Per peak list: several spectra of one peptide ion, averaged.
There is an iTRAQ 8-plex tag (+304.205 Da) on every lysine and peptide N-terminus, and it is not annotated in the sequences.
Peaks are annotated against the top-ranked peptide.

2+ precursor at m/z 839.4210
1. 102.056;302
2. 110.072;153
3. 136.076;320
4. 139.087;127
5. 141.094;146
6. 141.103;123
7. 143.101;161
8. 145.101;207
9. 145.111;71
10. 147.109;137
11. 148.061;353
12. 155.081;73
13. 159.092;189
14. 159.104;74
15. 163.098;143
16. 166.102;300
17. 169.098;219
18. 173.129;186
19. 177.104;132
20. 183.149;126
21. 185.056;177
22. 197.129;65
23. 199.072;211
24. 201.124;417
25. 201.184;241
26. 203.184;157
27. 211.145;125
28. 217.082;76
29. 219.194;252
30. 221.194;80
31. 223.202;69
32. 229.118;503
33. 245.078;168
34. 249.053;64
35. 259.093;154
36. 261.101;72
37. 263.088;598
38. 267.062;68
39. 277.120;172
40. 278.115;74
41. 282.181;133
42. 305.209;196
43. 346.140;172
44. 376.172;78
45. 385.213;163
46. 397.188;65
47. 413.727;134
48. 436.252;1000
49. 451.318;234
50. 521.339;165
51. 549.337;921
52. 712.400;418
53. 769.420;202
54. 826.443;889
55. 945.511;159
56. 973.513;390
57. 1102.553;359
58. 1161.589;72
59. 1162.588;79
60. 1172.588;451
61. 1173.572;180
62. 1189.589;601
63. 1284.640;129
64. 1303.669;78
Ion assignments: 102.056: imm E; 136.076: imm Y; 148.061: y(1); 173.129: internal SI-CO; 199.072: internal ES-H2O; 201.124: internal SI; 217.082: internal ES; 229.118: internal ID; 245.078: y(2)-H2O; 263.088: y(2); 277.120: internal FE; 278.115: internal YGG; 305.209: tag ion; 376.172: y(3); 436.252: b(1); 521.339: a(2); 549.337: b(2); 712.400: b(3); 769.420: b(4); 826.443: b(5); 945.511: a(6); 973.513: b(6); 1102.553: b(7); 1161.589: a(8); 1162.588: a(8) 13C; 1189.589: b(8)
Possible identities:
1) MIYGGFESIIDE	0.99
Modified residues: only the fixed ones
Theoretical neutral mass: 1676.8274 Da
Matched intensity: 61%
Taxon: Escherichia coli
Order taken from the database: none

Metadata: Sampled organism(s): Escherichia coli. The technique used to fragment the peptides was HCD.